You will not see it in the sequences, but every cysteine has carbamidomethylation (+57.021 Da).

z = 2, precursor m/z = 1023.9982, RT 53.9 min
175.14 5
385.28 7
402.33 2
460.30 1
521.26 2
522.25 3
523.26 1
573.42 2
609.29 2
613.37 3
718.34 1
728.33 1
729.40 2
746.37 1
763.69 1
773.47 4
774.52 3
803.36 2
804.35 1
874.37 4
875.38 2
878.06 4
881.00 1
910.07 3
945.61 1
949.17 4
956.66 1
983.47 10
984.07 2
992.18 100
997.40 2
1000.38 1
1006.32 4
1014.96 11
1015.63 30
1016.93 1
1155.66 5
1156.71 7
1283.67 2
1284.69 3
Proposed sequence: EGTHDSHGAPLGDAEIALTR
Est. probability: 0.90
Modifications: none | Elemental formula: C85H135N27O32 | Share of listed intensity explained: 19% | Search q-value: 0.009 | Measured neutral mass: 2045.982 Da | Residues the ladder does not order: E1-H7, G8-A9, P10-L11, G12-D13, A14-E15, A17-T19
Peak annotations: {"y1": 175.14, "y4": 460.30, "b5-18": 522.25, "b5-18+i": 523.26, "y5": 573.42, "b6-18": 609.29, "y7": 773.47, "b8-18": 803.36, "b8-18+i": 804.35, "b9-18": 874.37, "b9-18+i": 875.38, "y9": 945.61, "prec-18^2": 1014.96, "y11": 1155.66, "y13": 1283.67}

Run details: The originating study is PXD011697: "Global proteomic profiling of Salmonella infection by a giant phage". Sample conditions: organism: Salmonella enterica serovar Typhimurium; material: cells; medium: M9CA medium with glucose. The sample was digested using trypsin. MS/MS acquired on Orbitrap Fusion Lumos. Expect fragment mass errors of up to 0.5 m/z.